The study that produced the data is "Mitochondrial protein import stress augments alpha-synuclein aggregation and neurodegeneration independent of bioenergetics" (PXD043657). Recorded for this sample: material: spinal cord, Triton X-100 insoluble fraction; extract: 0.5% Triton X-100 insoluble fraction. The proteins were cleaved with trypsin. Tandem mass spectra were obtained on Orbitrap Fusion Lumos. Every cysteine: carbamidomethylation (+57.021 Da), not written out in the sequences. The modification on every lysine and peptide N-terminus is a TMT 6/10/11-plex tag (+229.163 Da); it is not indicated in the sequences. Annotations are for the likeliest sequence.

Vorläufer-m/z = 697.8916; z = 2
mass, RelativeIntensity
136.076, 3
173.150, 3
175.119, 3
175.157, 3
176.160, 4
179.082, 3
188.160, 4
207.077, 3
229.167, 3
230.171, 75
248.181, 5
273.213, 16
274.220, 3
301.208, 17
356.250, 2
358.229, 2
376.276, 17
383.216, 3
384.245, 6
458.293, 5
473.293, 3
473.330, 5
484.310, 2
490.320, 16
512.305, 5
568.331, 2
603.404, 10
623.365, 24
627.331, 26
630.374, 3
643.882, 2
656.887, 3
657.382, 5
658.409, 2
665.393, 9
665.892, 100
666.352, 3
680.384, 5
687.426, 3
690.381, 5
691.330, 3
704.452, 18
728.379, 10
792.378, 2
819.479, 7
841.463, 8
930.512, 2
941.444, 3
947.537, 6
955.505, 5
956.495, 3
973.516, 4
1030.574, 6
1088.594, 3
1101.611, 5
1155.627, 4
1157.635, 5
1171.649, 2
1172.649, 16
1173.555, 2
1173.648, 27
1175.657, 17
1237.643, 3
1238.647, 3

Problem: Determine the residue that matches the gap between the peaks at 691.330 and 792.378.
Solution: gap=101.048; residue=threonine (T); residue mass=101.048

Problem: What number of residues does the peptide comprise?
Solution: Number of residues: 8.

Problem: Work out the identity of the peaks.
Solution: 230.171 (cleaved tag); 273.213 (a1); 301.208 (b1); 376.276 (y1); 384.245 (b2-CH4SO); 473.293 (y2-NH3); 490.320 (y2); 512.305 (b3-CH4SO); 603.404 (y3); 627.331 (b4-CH4SO); 665.892 (precursor-CH4SO^2); 687.426 (y4-NH3); 691.330 (b4); 704.452 (y4); 728.379 (b5-CH4SO); 792.378 (b5); 819.479 (y5); 841.463 (b6-CH4SO); 930.512 (y6-NH3); 947.537 (y6); 955.505 (b7-CH4SO); 1030.574 (y7-CH4SO)

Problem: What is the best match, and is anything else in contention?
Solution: AM[Oxidation]QDTINK - 99%

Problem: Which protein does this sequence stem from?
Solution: Neurofilament light polypeptide (Nefl, P08551), residues 347 to 354.